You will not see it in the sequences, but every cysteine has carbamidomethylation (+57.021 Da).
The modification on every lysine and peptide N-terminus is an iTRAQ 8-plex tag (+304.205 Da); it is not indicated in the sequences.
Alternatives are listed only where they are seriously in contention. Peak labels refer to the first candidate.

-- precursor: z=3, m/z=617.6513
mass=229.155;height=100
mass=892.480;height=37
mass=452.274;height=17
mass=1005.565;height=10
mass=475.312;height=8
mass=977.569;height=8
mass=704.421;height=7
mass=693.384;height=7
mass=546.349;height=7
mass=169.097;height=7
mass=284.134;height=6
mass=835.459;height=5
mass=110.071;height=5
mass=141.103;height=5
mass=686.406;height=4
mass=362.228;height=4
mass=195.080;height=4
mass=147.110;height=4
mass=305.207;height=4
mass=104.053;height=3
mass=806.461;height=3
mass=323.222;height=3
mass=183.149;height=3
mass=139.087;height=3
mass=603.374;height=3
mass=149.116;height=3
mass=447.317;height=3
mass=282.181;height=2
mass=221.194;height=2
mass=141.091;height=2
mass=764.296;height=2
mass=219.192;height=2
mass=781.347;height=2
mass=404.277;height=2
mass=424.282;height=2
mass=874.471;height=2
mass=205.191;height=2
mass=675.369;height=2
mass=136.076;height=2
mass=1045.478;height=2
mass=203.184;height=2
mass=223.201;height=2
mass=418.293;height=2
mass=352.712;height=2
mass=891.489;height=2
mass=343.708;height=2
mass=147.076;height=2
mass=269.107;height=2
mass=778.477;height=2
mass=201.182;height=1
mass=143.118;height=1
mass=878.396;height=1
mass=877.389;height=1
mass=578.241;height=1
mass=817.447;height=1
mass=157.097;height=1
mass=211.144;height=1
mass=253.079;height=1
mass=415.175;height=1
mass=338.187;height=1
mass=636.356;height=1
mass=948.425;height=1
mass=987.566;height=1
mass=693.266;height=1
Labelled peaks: 147.076 is y1, 284.134 is y2, 415.175 is y3, 578.241 is y4, 693.266 is y5, 764.296 is y6, 877.389 is y7, 948.425 is y8, 1045.478 is y9, 452.274 is b1, 636.356 is b3, 693.384 is b4, 806.461 is b5, 675.369 is b4-H2O, 424.282 is a1, 778.477 is a5, 104.053 is imm M, 110.071 is imm H, 136.076 is imm Y, 878.396 is y7 13C
Top hit: FPSGIPALADYMHQ (high, 99%)
PTMs: only the fixed ones
Monoisotopic mass: 1849.9340 Da
Precursor mass error: -1.0 ppm
Explained intensity: 19%
Bond coverage: 12 of 13
Protein match: Alpha-galactosidase (C7M84_008819, A0A3R7M4M2)
Protein's organism: Penaeus vannamei
Observed mass: 1849.932 Da

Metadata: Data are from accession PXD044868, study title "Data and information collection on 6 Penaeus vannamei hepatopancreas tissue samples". Organism: Penaeus vannamei. Experimental condition: material: hepatopancreas; treatment: white spot syndrome virus infection; time: 12 h post infection. Peptides were generated by digestion with trypsin. Spectra from Q Exactive HF.